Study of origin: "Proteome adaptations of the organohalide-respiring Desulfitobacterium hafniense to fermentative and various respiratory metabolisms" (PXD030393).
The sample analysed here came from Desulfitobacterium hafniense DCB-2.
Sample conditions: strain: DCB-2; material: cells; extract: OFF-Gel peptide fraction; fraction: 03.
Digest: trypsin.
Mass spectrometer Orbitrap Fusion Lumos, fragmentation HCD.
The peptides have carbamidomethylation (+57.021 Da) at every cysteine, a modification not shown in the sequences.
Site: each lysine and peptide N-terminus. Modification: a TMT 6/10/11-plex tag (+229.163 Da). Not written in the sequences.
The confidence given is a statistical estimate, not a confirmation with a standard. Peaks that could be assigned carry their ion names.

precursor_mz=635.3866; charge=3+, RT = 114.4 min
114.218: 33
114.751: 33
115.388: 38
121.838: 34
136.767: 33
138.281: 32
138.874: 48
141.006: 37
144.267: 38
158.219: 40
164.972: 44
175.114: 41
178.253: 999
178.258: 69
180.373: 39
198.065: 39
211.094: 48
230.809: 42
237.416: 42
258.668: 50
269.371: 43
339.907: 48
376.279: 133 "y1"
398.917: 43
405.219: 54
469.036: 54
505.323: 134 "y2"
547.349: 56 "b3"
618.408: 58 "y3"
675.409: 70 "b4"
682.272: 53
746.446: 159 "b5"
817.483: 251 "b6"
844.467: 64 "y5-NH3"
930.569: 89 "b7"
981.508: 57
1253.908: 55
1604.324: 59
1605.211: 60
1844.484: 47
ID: AVFQAALINELEK 99%
Modifications: only the fixed ones | Molecular formula: C82[13C]8H148N18[15N]2O24 | Calculated monoisotopic mass: 1903.1184 Da | Precursor error: +10.2 ppm | Organism: Desulfitobacterium hafniense | Measured neutral mass: 1903.138 Da | Residues the ladder does not order: A1-F3, I8-E10